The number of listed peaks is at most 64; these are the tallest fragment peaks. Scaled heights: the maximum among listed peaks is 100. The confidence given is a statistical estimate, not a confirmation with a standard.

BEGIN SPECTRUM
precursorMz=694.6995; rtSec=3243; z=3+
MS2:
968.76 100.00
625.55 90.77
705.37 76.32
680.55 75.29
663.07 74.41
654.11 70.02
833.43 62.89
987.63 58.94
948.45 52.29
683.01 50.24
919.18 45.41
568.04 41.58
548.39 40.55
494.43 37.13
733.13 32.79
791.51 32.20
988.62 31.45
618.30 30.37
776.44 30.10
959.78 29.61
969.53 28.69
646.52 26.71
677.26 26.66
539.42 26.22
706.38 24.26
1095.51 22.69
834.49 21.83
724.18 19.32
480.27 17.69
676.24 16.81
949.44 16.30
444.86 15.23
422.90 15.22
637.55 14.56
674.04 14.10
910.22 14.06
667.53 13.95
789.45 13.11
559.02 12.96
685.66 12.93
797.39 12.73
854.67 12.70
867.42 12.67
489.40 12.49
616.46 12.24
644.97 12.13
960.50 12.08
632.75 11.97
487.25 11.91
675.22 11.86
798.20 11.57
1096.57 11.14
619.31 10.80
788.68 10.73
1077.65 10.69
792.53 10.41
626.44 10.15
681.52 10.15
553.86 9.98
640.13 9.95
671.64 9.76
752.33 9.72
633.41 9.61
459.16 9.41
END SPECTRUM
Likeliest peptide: VLGLHVATPVFDGASENEVK 0.99
Elemental formula: C93H148N24O30
Explained intensity: 66%
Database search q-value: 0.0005
Neutral mass: 2081.077 Da
Peak labels:
  444.86 b9^2
  489.40 y4
  494.43 b10^2
  548.39 y10^2
  559.02 b11-18^2
  568.04 b11^2
  618.30 y5
  619.31 y5 M+1
  625.55 b12^2
  646.52 y12^2
  654.11 b13^2
  680.55 b14-18^2
  705.37 y6
  706.38 y6 M+1
  733.13 b15^2
  776.44 y7
  791.51 b8
  792.53 b8 M+1
  797.39 b16^2
  833.43 y8
  834.49 y8 M+1
  854.67 b17^2
  919.18 b18^2
  948.45 y9
  949.44 y9 M+1
  968.76 b19^2
  987.63 b10
  988.62 b10 M+1
  1095.51 y10
  1096.57 y10 M+1

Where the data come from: Recorded for this sample: run type: fraction series; organism: Methanosaeta and Candidatus Velamenicoccus archaeovorus (enrichment culture); material: cells; medium: methanogenic medium with limonene as carbon source; fraction: gel slice 02. For digestion, trypsin was used. These are CID spectra acquired on LTQ Orbitrap Velos. Fragments were measured at unit resolution, so match them within 0.5 m/z.